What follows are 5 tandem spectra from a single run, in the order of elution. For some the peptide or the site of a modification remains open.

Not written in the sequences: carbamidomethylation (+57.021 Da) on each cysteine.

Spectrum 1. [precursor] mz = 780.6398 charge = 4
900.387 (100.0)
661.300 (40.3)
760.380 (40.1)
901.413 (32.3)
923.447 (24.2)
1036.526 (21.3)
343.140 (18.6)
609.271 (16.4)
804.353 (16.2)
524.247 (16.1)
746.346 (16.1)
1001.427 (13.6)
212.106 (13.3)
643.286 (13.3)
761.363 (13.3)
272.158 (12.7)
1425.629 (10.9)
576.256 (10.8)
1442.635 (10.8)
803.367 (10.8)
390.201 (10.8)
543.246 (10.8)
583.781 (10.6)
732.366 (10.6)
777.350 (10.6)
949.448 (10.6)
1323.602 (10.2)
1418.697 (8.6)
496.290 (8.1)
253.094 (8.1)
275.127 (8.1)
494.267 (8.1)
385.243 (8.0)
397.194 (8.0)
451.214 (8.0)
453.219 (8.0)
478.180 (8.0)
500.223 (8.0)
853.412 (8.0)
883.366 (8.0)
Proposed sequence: ALSDHHVYLEGTLLKPNMVTPGHSCSQK
Posterior probability: 90%
Other candidates: none
Calculated monoisotopic mass: 3118.5328 Da; Bond coverage: 9 of 27; Neutral mass: 3118.530 Da; Residues the ladder does not order: A1-S3, D4-H5, E10-K15, P16-T20, P21-H23, S24-K28
Labelled peaks: y5+ = 609.271, y8+ = 900.387, y13+ = 1442.635, b3+ = 272.158, b5+ = 524.247, b6+ = 661.300, b7+ = 760.380, b8+ = 923.447, b9+ = 1036.526, y8-NH3+ = 883.366, y13-NH3+ = 1425.629, y14-NH3++ = 777.350, b6-H2O+ = 643.286, b8-H2O++ = 453.219, b13-H2O+ = 1418.697, int DH = 253.094, int HH = 275.127, int GTLL = 385.243

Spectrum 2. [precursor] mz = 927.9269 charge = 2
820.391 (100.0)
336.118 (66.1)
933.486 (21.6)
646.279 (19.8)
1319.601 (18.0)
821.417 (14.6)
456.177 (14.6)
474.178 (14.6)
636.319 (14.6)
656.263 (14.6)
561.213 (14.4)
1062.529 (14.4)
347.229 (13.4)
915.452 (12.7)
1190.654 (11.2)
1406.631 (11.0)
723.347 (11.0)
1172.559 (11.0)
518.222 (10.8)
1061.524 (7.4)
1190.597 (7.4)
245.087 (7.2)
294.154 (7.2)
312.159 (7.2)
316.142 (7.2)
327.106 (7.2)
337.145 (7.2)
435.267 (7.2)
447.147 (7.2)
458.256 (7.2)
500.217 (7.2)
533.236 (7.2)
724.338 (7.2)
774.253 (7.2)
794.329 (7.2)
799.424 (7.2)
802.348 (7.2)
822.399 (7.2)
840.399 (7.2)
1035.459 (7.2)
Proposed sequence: YGDLSEEQLPSCESLK
Posterior probability: 99%
Other candidates: none
Calculated monoisotopic mass: 1853.8353 Da; Bond coverage: 8 of 15; Neutral mass: 1853.839 Da; Residues the ladder does not order: Y1-D3, S11-E13, S14-K16
Labelled peaks: y3+ = 347.229, y6+ = 723.347, y7+ = 820.391, y8+ = 933.486, y9+ = 1061.524, y11+ = 1319.601, y12+ = 1406.631, b3+ = 336.118, b7+ = 794.329, b9+ = 1035.459, y4-H2O+ = 458.256, y8-H2O+ = 915.452, y10-H2O+ = 1172.559, b5-H2O+ = 518.222

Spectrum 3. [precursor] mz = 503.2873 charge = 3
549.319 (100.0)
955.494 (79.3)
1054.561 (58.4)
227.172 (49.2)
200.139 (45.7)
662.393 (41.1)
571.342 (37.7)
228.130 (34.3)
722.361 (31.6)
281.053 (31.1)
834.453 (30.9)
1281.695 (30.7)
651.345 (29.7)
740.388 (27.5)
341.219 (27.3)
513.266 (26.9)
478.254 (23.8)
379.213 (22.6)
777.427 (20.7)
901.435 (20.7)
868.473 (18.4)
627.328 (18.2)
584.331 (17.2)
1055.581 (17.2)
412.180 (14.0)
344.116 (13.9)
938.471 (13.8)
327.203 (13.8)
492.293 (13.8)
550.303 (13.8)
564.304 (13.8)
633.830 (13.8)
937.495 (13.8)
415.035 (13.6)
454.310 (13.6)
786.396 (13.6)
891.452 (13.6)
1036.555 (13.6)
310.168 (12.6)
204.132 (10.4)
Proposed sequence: IINIVSGALNHAASK
Posterior probability: 90%
Other candidates: none
Calculated monoisotopic mass: 1506.8518 Da; Bond coverage: 6 of 14; Neutral mass: 1506.840 Da; Residues the ladder does not order: G7-L9, N10-K15
Labelled peaks: y6+ = 627.328, y9+ = 868.473, y10+ = 955.494, y10++ = 478.254, y11+ = 1054.561, y12++ = 584.331, y13+ = 1281.695, b2+ = 227.172, b3+ = 341.219, b4+ = 454.310, y10-H2O+ = 937.495, y10-NH3+ = 938.471, y11-H2O+ = 1036.555, int NIV = 327.203

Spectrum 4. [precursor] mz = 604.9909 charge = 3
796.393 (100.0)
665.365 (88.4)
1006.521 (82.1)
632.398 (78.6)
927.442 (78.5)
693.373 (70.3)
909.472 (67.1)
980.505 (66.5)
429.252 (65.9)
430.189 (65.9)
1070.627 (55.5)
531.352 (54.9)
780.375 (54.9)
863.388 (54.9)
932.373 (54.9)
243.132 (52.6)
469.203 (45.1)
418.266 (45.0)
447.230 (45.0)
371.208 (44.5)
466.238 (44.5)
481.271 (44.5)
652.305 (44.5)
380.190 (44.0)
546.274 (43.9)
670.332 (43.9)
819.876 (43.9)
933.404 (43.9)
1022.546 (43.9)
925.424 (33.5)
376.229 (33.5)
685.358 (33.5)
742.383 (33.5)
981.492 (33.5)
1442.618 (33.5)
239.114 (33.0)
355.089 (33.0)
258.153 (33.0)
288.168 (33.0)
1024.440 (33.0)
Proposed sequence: SVLHEVMEQQTLSIAK
Posterior probability: 45%
Other candidates: SVLHEVMEQQTISIAK, probability 45%; another sequence or form, probability 10%
Neutral mass: 1811.951 Da
Labelled peaks (best match): y4+ = 418.266, y5+ = 531.352, y6+ = 632.398, b6+ = 665.365, b7+ = 796.393

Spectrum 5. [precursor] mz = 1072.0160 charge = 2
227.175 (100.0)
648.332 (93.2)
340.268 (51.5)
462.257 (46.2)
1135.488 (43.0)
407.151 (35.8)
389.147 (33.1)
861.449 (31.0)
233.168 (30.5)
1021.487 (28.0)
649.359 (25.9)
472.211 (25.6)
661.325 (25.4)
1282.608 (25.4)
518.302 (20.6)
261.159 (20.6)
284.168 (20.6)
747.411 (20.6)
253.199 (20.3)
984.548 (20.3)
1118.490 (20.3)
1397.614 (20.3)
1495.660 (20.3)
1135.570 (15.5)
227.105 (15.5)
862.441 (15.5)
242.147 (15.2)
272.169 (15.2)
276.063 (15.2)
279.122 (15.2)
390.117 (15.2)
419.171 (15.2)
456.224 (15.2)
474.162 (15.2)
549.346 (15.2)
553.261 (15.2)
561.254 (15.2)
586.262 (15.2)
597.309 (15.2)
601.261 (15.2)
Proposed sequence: LLLAGYDDFNCNVWDSLK
Posterior probability: 90%
Other candidates: none
Calculated monoisotopic mass: 2142.0092 Da; Bond coverage: 7 of 17; Neutral mass: 2142.017 Da; Residues the ladder does not order: L3-D7, F9-N10, C11-N12, D15-K18
Labelled peaks: y4+ = 462.257, y5+ = 648.332, y6+ = 747.411, y8+ = 1021.487, y10+ = 1282.608, y11+ = 1397.614, b2+ = 227.175, b8+ = 861.449, b13+ = 1495.660, y9-NH3+ = 1118.490, int WDS = 389.147

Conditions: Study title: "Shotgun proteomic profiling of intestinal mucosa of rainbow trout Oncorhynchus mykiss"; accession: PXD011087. This one is from Oncorhynchus mykiss. Sample conditions: material: posterior intestinal mucosa; treatment: mock exposure (sterile tryptic soya broth); time: 3 days post exposure; extract: FASP tryptic digest. The enzyme used for digestion was trypsin. The peptides were measured on TripleTOF 5600.